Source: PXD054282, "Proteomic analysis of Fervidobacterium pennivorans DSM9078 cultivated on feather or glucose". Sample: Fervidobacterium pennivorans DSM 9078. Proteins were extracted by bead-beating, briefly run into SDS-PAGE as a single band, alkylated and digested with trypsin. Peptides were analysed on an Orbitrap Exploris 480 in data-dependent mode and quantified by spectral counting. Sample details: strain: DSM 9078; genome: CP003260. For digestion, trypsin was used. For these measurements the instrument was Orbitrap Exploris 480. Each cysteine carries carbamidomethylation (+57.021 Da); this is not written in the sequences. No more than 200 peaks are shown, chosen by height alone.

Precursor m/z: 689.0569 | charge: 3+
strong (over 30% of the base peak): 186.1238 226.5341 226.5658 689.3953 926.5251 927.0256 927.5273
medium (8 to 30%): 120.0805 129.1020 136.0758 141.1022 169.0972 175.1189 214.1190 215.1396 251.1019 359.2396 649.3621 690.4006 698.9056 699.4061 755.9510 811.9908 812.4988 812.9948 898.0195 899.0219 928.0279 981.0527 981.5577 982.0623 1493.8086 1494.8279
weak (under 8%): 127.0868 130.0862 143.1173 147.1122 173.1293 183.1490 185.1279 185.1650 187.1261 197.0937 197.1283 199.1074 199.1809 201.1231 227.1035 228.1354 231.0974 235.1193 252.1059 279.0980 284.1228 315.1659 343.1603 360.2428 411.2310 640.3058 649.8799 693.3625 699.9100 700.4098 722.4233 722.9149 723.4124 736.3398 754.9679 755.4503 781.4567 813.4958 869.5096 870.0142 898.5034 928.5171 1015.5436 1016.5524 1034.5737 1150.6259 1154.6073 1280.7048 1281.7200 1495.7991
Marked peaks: 120.0805: immonium F, 175.1189: y1, 185.1279: int(AL), 186.1238: a2, 187.1261: a2 M+1, 197.0937: b2-NH3, 214.1190: b2, 284.1228: int(PDA), 343.1603: int(GGDL), 359.2396: y3, 360.2428: y3 M+1, 698.9056: y12++, 699.4061: y12++ M+1, 699.9100: y12++ M+2, 700.4098: y12++ M+3, 755.4503: y13++, 755.9510: y13++ M+1, 781.4567: y7, 811.9908: y14++, 812.4988: y14++ M+1, 812.9948: y14++ M+2, 813.4958: y14++ M+3, 869.5096: y15++, 870.0142: y15++ M+1, 898.0195: y16++, 926.5251: y17++, 927.0256: y17++ M+1, 927.5273: y17++ M+2, 928.0279: y17++ M+3, 1034.5737: y9-NH3, 1280.7048: y11-NH3, 1494.8279: b14
Rank 1: NVGGDLLVFVNRPIPDALR
Match confidence: high
Chemical formula: C93H153N27O26
Theoretical neutral mass: 2064.1480 Da
Explained intensity: 54%
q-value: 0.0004
Species: Fervidobacterium pennivorans